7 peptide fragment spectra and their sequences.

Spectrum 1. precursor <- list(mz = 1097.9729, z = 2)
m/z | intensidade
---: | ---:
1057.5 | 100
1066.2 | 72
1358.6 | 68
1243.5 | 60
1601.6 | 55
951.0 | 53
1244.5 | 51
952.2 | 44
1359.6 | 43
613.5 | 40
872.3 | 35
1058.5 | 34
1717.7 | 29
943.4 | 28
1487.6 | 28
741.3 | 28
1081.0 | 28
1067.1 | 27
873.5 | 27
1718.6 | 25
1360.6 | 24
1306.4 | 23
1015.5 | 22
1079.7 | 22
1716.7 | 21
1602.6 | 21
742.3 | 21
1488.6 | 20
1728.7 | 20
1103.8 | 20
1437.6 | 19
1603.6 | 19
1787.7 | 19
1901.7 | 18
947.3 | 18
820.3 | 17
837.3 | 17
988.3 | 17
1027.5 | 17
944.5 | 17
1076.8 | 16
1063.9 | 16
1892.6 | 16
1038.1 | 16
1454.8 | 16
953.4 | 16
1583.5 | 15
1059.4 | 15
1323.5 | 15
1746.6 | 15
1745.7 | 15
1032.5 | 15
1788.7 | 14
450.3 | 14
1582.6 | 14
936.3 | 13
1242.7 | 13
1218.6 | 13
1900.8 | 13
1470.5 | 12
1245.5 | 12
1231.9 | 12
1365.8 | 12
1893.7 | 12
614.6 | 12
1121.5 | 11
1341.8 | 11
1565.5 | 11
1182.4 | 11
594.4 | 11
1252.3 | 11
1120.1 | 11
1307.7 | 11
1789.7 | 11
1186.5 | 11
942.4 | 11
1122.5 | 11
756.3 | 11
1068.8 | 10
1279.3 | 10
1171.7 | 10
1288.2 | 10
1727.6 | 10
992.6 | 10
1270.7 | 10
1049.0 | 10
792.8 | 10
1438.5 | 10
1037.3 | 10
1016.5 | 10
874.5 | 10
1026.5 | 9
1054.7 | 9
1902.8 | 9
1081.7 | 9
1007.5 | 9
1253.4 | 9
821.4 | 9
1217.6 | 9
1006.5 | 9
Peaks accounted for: 1057.5 -> y9+, 1358.6 -> y12+, 1243.5 -> y11+, 1601.6 -> y14+, 951.0 -> y17++, 1244.5 -> y11+ isotope, 1359.6 -> y12+ isotope, 613.5 -> y5+ or y11-H2O++, 872.3 -> y7+, 1058.5 -> y9+ isotope, 1717.7 -> a15+, 943.4 -> y8+, 1487.6 -> y13+, 741.3 -> y6+, 1306.4 -> b12-NH3+, 1716.7 -> y15+, 1602.6 -> y14+ isotope, 1488.6 -> y13+ isotope, 1728.7 -> b15-NH3+, 1437.6 -> b13-NH3+, 1787.7 -> y16+, 1901.7 -> y17+ isotope, 820.3 -> b7-NH3+, 837.3 -> b7+, 944.5 -> y8+ isotope, 1892.6 -> b16+, 1323.5 -> b12+, 1746.6 -> b15+ isotope, 1745.7 -> b15+, 1788.7 -> y16+ isotope, 450.3 -> y4+, 1582.6 -> b14+, 1900.8 -> y17+, 1470.5 -> y13-NH3+, 1893.7 -> b16+ isotope, 1186.5 -> y10+, 1727.6 -> b15-H2O+, 1438.5 -> b13-NH3+ isotope, 821.4 -> b7-NH3+ isotope
Shortlist:
#1 FM[+15.9949]LADNEDGENAMQYFGVK (prob. 99%)
Matched intensity: 53%; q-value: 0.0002; Measured neutral mass: 2193.931 Da; Residues the ladder does not order: F1-M2, G17-K19

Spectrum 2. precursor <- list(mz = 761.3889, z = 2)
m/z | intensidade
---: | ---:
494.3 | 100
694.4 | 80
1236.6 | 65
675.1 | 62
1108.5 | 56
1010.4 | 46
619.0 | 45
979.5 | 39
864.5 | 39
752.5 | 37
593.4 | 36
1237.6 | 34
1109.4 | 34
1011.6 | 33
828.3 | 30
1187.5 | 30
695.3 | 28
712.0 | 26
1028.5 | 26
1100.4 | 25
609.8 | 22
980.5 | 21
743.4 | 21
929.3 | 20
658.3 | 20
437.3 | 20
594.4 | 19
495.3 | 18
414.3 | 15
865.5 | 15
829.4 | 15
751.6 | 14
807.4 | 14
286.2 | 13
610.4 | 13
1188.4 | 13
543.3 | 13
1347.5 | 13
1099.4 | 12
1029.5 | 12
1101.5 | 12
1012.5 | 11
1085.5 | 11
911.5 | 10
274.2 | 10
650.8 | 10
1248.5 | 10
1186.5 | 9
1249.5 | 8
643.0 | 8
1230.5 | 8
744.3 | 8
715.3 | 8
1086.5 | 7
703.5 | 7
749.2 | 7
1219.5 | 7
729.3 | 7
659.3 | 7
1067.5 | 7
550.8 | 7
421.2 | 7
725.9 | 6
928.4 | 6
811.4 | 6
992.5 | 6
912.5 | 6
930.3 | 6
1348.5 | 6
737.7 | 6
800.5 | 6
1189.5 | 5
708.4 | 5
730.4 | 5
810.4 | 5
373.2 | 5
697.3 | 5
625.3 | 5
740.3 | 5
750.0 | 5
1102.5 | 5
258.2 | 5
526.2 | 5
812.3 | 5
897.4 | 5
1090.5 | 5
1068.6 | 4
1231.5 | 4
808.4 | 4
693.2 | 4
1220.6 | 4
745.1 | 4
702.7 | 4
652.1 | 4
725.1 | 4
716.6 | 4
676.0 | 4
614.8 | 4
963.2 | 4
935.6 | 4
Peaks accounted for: 494.3 -> y4+, 694.4 -> y6+, 1236.6 -> y11+, 1108.5 -> y10+, 1010.4 -> b9-H2O+, 619.0 -> y11++, 979.5 -> y9+, 864.5 -> y8+, 752.5 -> p-H2O++, 593.4 -> y5+, 1237.6 -> y11+ isotope, 1109.4 -> y10+ isotope, 1011.6 -> b9-H2O+ isotope, 828.3 -> b7+, 695.3 -> y6+ isotope, 712.0 -> y12++, 1028.5 -> b9+, 609.8 -> y11-H2O++, 980.5 -> y9+ isotope, 929.3 -> b8+, 658.3 -> b5+, 437.3 -> y3+, 495.3 -> y4+ isotope, 414.3 -> b3+, 865.5 -> y8+ isotope, 829.4 -> b7+ isotope, 807.4 -> y7+, 286.2 -> b2+, 543.3 -> b4+, 1347.5 -> b12+, 1029.5 -> b9+ isotope, 1085.5 -> b10+, 911.5 -> b8-H2O+, 274.2 -> y2+, 1248.5 -> b11+, 1249.5 -> b11+ isotope, 1230.5 -> b11-H2O+, 715.3 -> b6+, 1086.5 -> b10+ isotope, 1219.5 -> y11-NH3+, 659.3 -> b5+ isotope, 1067.5 -> b10-H2O+, 811.4 -> b7-NH3+, 930.3 -> b8+ isotope, 1348.5 -> b12+ isotope, 810.4 -> b7-H2O+, 697.3 -> b6-H2O+, 258.2 -> a2+, 526.2 -> b4-NH3+, 1090.5 -> y10-H2O+, 808.4 -> y7+ isotope
Shortlist:
#1 VWQEDGLTVGYVR (prob. 99%)
Matched intensity: 72%; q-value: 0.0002; Measured neutral mass: 1520.763 Da; Residues the ladder does not order: none

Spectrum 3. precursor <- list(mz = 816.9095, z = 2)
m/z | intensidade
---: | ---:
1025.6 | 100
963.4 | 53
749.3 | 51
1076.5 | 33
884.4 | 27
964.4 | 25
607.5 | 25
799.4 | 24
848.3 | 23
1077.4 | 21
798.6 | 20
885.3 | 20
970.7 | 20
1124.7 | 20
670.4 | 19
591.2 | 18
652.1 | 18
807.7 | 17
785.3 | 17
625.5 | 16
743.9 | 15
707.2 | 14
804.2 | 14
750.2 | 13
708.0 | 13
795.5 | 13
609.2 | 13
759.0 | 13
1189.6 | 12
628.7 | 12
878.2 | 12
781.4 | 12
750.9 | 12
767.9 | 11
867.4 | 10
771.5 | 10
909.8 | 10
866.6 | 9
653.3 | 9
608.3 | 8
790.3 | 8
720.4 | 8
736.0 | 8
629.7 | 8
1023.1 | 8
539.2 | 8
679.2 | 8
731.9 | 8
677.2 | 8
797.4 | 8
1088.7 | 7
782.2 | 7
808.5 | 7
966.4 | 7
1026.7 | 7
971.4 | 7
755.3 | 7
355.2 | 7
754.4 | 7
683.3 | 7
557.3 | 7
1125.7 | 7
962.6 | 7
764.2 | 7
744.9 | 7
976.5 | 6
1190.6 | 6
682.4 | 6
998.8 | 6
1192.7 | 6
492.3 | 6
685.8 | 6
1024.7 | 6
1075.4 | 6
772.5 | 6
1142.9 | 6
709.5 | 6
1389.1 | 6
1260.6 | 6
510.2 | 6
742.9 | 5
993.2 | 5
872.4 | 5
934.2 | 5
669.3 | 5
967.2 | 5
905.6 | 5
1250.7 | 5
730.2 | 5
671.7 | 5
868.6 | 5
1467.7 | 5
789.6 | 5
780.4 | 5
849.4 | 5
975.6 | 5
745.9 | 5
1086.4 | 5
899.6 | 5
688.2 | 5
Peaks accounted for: 963.4 -> y8+, 749.3 -> y6+, 1076.5 -> y9+, 884.4 -> b9+, 964.4 -> y8+ isotope, 848.3 -> y7+, 1077.4 -> y9+ isotope, 670.4 -> b7+, 652.1 -> y5+, 807.7 -> p-H2O++, 785.3 -> b8+, 750.2 -> y6+ isotope, 1189.6 -> y10+, 653.3 -> y5+ isotope, 539.2 -> b6-H2O+, 355.2 -> b4-H2O+, 557.3 -> b6+, 1190.6 -> y10+ isotope, 1260.6 -> y11+, 849.4 -> y7+ isotope
Shortlist:
#1 GTDVALIDVPDENFK (prob. 99%)
Matched intensity: 32%; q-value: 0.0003; Measured neutral mass: 1631.804 Da; Residues the ladder does not order: G1-V4, D11-K15

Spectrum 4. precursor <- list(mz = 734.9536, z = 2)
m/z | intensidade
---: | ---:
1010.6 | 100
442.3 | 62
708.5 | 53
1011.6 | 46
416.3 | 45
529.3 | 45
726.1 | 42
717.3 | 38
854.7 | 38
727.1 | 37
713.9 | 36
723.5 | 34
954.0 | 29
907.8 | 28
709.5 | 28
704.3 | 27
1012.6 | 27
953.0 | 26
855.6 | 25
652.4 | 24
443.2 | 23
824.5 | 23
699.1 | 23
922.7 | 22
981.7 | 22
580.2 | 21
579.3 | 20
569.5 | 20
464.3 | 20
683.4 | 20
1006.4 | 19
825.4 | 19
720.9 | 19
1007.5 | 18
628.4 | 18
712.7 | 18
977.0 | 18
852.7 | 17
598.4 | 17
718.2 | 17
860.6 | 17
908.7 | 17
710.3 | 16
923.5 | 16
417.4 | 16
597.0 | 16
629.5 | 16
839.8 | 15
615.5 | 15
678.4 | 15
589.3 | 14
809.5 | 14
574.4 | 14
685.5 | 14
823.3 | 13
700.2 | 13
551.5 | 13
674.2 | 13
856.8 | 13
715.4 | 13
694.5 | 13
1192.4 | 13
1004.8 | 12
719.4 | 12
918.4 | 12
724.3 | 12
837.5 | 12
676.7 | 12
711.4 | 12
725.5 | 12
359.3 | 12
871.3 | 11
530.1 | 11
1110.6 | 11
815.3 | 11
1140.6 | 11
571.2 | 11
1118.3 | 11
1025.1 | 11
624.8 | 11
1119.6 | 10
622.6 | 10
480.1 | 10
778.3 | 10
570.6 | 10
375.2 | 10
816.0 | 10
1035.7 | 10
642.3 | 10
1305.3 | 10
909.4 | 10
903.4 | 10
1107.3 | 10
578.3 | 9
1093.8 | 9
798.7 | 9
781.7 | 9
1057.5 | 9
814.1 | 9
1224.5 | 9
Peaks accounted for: 416.3 -> y4+, 529.3 -> y5+, 726.1 -> p-H2O++, 854.7 -> y8+, 855.6 -> y8+ isotope, 922.7 -> b9-H2O+, 628.4 -> y6+, 923.5 -> b9-H2O+ isotope, 417.4 -> y4+ isotope, 615.5 -> b6+, 359.3 -> y3+, 530.1 -> y5+ isotope, 1110.6 -> b11+, 1035.7 -> b10-H2O+
Shortlist:
#1 EPTSTVLLVLGVLK (prob. 99%)
Matched intensity: 17%; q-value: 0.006; Measured neutral mass: 1467.893 Da; Residues the ladder does not order: E1-V6, V12-K14

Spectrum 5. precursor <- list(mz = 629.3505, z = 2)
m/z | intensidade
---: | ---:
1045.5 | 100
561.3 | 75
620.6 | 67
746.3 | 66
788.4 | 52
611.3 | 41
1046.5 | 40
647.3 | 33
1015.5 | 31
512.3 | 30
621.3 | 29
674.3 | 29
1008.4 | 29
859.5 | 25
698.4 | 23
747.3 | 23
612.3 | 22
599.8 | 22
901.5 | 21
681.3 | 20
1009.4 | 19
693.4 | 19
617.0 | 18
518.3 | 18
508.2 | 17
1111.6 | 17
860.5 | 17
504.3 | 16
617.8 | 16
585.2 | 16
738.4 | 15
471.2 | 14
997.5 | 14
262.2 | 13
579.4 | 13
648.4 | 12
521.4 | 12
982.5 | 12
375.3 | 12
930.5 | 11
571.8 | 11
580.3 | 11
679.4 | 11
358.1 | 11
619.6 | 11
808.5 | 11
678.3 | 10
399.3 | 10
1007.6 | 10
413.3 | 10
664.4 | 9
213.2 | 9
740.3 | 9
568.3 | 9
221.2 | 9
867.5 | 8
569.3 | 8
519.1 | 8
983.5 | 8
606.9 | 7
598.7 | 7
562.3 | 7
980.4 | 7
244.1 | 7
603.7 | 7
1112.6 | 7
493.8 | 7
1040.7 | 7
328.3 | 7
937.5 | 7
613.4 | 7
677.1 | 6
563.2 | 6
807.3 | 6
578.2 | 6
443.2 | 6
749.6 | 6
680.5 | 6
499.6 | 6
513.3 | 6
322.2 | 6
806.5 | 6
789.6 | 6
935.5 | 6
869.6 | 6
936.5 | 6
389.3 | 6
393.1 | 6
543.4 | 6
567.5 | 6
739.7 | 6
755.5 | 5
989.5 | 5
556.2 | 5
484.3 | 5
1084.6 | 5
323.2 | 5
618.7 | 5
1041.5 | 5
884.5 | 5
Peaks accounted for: 1045.5 -> y9+, 620.6 -> p-H2O++, 746.3 -> y6+, 611.3 -> b6+, 1046.5 -> y9+ isotope, 647.3 -> y5+, 512.3 -> b5+, 859.5 -> y7+, 747.3 -> y6+ isotope, 518.3 -> y4+, 1111.6 -> b10+, 860.5 -> y7+ isotope, 648.4 -> y5+ isotope, 982.5 -> b9+, 930.5 -> y8+, 399.3 -> b4+, 213.2 -> b2+, 740.3 -> b7+, 519.1 -> y4+ isotope, 983.5 -> b9+ isotope, 1112.6 -> b10+ isotope, 328.3 -> b3+, 513.3 -> b5+ isotope, 869.6 -> b8+, 389.3 -> y3+, 484.3 -> a5+
Shortlist:
#1 IVDALVEELEK (prob. 99%)
Matched intensity: 39%; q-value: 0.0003; Measured neutral mass: 1256.686 Da; Residues the ladder does not order: I1-V2

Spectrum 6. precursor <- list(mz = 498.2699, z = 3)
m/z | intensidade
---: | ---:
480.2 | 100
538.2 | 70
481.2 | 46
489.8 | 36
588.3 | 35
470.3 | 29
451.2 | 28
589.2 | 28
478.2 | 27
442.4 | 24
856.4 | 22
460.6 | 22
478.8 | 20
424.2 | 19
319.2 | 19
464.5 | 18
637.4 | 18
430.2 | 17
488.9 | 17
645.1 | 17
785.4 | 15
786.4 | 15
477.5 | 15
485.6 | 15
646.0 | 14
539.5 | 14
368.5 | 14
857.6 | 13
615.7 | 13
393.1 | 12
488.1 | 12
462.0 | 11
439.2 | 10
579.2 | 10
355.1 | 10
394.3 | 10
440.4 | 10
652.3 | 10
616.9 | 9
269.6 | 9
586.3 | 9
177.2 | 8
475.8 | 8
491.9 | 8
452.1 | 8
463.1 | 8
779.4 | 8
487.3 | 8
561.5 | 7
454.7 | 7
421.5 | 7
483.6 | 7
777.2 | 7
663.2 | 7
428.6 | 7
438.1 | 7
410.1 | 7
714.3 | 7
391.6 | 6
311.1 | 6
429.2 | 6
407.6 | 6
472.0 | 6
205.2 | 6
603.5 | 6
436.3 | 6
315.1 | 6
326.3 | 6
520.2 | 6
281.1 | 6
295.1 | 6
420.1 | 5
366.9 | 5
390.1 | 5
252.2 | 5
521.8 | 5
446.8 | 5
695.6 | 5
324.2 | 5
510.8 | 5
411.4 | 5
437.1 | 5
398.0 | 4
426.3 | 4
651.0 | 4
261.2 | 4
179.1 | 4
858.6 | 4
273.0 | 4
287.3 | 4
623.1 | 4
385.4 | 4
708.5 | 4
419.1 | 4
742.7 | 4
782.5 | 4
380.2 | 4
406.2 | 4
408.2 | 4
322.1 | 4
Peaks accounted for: 538.2 -> y4+, 588.3 -> y10++, 451.2 -> y3+, 478.2 -> b9++, 856.4 -> b8+, 319.2 -> y5++, 637.4 -> y5+, 645.1 -> y11++, 785.4 -> b7+, 857.6 -> b8+ isotope, 393.1 -> b7++, 355.1 -> y6++, 269.6 -> y4++, 586.3 -> b11++, 177.2 -> a2+, 452.1 -> y3+ isotope, 779.4 -> y7+, 714.3 -> b6+, 520.2 -> y4-H2O+, 322.1 -> y2+
Shortlist:
#1 GFIWPLAAVSEFR (prob. 99%)
Matched intensity: 29%; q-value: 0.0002; Measured neutral mass: 1491.788 Da; Residues the ladder does not order: G1-F2, W4-L6, F12-R13

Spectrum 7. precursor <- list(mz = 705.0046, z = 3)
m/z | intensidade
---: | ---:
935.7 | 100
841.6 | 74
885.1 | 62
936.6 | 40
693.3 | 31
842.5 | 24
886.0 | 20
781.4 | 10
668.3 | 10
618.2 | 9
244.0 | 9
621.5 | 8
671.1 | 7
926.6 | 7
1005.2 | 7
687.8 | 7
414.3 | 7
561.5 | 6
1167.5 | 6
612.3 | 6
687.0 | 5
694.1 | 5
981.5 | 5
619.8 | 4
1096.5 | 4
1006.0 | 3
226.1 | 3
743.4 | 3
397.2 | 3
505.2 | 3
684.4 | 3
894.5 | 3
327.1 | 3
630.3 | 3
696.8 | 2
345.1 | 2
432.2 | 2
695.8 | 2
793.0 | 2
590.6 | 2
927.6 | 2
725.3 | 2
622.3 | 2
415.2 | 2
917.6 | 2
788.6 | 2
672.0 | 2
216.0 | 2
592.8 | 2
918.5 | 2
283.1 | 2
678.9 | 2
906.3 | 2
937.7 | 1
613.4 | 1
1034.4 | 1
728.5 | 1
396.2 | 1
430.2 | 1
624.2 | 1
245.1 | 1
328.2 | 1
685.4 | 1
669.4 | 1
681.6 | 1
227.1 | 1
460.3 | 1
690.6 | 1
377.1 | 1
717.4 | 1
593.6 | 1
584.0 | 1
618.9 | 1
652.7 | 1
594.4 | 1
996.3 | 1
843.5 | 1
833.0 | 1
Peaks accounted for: 935.7 -> y19++, 841.6 -> y17++, 885.1 -> y18++, 618.2 -> y19-H2O+++, 244.0 -> b2+, 621.5 -> y13++, 671.1 -> y14++, 414.3 -> b4-H2O+, 226.1 -> b2-H2O+, 345.1 -> b3+, 432.2 -> b4+, 793.0 -> y16++, 415.2 -> b4-H2O+ isotope
Shortlist:
#1 NETSPEDVGGMHAASGILTAR (prob. 99%)
Matched intensity: 51%; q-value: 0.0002; Measured neutral mass: 2111.992 Da; Residues the ladder does not order: N1-E2, E6-D7, G9-R21

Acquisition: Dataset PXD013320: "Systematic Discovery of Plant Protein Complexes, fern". organism=Ceratopteris richardii. The sample was digested using trypsin. For these measurements the instrument was Orbitrap Fusion. The fragment scans are low resolution (about ±0.5 m/z).